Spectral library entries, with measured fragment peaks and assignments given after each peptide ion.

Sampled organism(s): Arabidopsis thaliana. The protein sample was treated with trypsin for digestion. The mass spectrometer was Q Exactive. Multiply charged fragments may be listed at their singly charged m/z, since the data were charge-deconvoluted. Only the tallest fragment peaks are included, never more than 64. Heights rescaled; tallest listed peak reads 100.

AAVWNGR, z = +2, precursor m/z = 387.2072
120.080 1
127.086 4
129.102 3
130.086 2
136.075 2
143.081 9 b2
143.117 5 internal-AV-CO
147.112 3
157.133 5
158.092 2 y1-NH3
159.091 7 Imm-W
171.112 2 internal-AV
173.128 3
175.118 6 y1
183.112 1
187.085 2
197.127 4
199.180 2
201.122 1
215.138 2
232.139 3 y2
242.149 2 b3
244.165 2
258.159 4 internal-VW-CO
260.195 1
266.634 1 y4++
284.102 2
286.154 3 internal-VW
301.128 2 internal-WN
312.129 2
329.157 3 y3-NH3
346.182 29 y3
405.735 1
459.290 1
497.223 2
498.207 3
515.234 8 y4-NH3
531.311 1
532.260 100 y4
545.289 2
546.294 3
588.327 5
614.301 1 y5-NH3
631.328 48 y5
659.371 2
660.359 1
702.364 10 y6
712.406 3
Confidence: secure

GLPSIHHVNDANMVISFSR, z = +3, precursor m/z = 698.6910
136.075 3
143.117 38 a2
171.112 9 b2
175.118 4 y1
185.091 4 internal-PS
203.120 2
209.138 2 internal-HV-CO
218.094 2
237.133 2 internal-HV
245.123 3 y2-NH3
262.149 3 y2
275.123 4 internal-HH
286.138 2
336.181 2
393.204 2
407.238 3
409.217 9 y3
415.155 2 internal-NDAN
435.232 7 internal-PSIH
496.248 39 y4
520.274 9
520.747 2
534.251 2
544.295 3
572.290 10 internal-PSIHH
591.320 2 y5-H2O
609.330 100 y5
635.800 5
671.359 7 internal-PSIHHV
685.318 2 b13-NH3++
708.399 55 y6
785.398 2
839.440 27 y7
900.427 36
947.473 3
953.478 26 y8
953.962 8 y17-NH3++
971.462 22
1024.519 9 y9
1057.514 5
1068.479 9
1070.529 4 b10
1085.505 87
1139.548 2 y10
1140.553 18
1171.526 4
1188.550 3
1199.517 10
1216.544 40
1227.615 2 a12
1238.587 2 b12-NH3
1253.589 19 y11
1255.608 27 b12
1298.583 9
1310.651 4
1315.612 11
1352.652 11 y12
1386.645 12 b13
1489.710 17 y13
1626.767 14 y14
1739.849 3 y15
1826.883 10 y16
1906.902 11 y17-NH3
1923.935 80 y17
Confidence: secure

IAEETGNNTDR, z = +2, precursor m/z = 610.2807
140.197 2
144.350 3
151.452 2
154.673 2
157.133 6 a2
185.128 8 b2
201.087 4
225.043 3
239.094 29
284.892 4
285.008 20
285.185 5
299.061 16
339.151 3
355.069 100
373.080 6
396.006 3
418.994 3
439.985 3
473.424 8
506.239 3
676.299 25 y6
694.369 4
777.346 38 y7
906.388 17 y8
1035.432 21 y9
1098.258 4
1106.467 28 y10
1181.052 6
Confidence: secure